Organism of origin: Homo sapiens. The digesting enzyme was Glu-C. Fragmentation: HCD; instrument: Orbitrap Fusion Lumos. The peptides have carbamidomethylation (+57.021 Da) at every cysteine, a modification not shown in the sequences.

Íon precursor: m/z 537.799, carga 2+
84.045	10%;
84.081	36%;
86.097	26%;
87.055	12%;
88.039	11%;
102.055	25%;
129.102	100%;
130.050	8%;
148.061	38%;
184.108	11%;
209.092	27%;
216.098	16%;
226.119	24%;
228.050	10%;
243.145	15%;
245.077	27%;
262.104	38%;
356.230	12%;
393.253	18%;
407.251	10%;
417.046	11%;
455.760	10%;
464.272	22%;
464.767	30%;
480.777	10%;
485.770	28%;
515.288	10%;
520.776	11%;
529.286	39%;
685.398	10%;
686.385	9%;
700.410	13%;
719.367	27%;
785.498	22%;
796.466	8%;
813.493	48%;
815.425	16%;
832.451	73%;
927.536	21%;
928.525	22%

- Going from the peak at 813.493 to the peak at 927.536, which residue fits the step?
  gap=114.043; residue=asparagine (N); residue mass=114.043

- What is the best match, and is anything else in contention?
  NKIRSTLNE
Reliability: 0.99
Alternative assignments: -

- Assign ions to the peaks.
  84.045 -> imm. E-H2O, 84.081 -> imm. K-NH3, 86.097 -> imm. L/I, 87.055 -> a1, 102.055 -> imm. E, 130.050 -> y1-H2O, 148.061 -> y1, 226.119 -> b2-NH3, 243.145 -> b2, 245.077 -> y2-NH3, 262.104 -> y2, 356.230 -> b3, 407.251 -> b7²⁺, 455.760 -> b8-NH3²⁺, 464.272 -> b8²⁺, 480.777 -> y8²⁺, 529.286 -> precursor-NH3²⁺, 700.410 -> b6, 719.367 -> y6, 785.498 -> a7, 796.466 -> b7-NH3, 813.493 -> b7, 815.425 -> y7-NH3, 832.451 -> y7, 927.536 -> b8

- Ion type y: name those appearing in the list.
  y1, y2, y6, y7 and y8.

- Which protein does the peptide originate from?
  F-actin-capping protein subunit beta (CAPZB, P47756), residues 222 to 230.

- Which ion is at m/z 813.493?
  The peak at m/z 813.493 comes from b7, that is, the first 7 residues (NKIRSTL), charge 1+.